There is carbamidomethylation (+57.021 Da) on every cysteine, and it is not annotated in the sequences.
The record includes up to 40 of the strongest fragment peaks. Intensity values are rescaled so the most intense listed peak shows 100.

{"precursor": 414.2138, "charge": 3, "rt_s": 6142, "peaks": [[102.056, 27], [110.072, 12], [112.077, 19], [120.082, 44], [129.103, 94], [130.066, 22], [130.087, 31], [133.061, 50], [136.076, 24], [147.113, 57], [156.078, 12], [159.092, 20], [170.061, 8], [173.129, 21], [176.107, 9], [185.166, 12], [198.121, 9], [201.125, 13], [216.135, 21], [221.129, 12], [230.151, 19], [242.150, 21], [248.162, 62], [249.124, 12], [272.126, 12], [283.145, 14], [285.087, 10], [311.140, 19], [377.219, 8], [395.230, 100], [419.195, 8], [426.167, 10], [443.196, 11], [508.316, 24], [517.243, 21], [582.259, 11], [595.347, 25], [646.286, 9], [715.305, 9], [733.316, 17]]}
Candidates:
  SKWDESIFTK | almost certain, 99%
Mass error: +4.8 ppm
Source protein: Tetraspanin-14 (TSPAN14, Q8NG11)
Residues the ladder does not order: S1-K2, W3-D4
What each peak is:
147.113  y1
248.162  y2
395.230  y3
198.121  y3++
508.316  y4
595.347  y5
216.135  b2
517.243  b4
646.286  b5
733.316  b6
129.103  y1-H2O
130.087  y1-NH3
230.151  y2-H2O
377.219  y3-H2O
715.305  b6-H2O
173.129  SI-CO internal
201.125  SI internal
221.129  FT-CO internal
249.124  FT internal
102.056  imm(E)
120.082  imm(F)
159.092  imm(W)

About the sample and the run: Species: Homo sapiens. Sample conditions: material: colorectal tissue, microdissected cells (FFPE); clinical group: adenoma. Digested with trypsin. These are HCD spectra.